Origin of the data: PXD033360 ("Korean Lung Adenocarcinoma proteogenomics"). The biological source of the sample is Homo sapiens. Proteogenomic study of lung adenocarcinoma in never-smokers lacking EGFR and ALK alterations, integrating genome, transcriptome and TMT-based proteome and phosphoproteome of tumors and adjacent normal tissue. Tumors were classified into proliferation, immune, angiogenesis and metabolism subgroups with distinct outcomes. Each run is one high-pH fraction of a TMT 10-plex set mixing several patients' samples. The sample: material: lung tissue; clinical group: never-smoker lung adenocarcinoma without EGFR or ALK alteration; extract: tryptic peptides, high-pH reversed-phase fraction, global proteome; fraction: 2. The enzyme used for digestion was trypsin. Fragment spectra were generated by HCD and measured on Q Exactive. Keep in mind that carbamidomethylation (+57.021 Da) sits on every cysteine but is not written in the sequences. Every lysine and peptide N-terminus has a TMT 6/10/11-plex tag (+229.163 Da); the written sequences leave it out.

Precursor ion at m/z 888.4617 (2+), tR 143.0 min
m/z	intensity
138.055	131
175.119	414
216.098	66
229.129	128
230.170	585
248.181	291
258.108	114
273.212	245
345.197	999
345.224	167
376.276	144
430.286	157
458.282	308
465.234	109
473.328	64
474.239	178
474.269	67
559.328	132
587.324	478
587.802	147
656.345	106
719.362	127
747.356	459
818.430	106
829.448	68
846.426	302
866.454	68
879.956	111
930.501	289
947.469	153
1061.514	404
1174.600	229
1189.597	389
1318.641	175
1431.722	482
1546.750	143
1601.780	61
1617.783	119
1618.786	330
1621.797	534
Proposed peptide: DLECVTNLQEVAR - confident, 99%
Mods: only the fixed ones; Chemical formula: C71[13C]4H127N20[15N]O26S; Monoisotopic mass: 1774.9086 Da; Error: +0.1 ppm; Observed mass: 1774.909 Da
Fragment assignments: {"345.197": "b1", "230.170": "whole tag", "587.324": "b3", "747.356": "b4", "175.119": "y1", "1061.514": "b7", "1189.597": "y10", "458.282": "b2", "846.426": "b5", "930.501": "y8", "1174.600": "b8", "1318.641": "y11", "345.224": "y3", "430.286": "a2", "947.469": "b6", "559.328": "a3", "229.129": "y2-17", "719.362": "a4", "258.108": "internal QE", "879.956": "precursor-17^2", "818.430": "a5", "829.448": "y7", "474.269": "y4", "216.098": "internal TN"}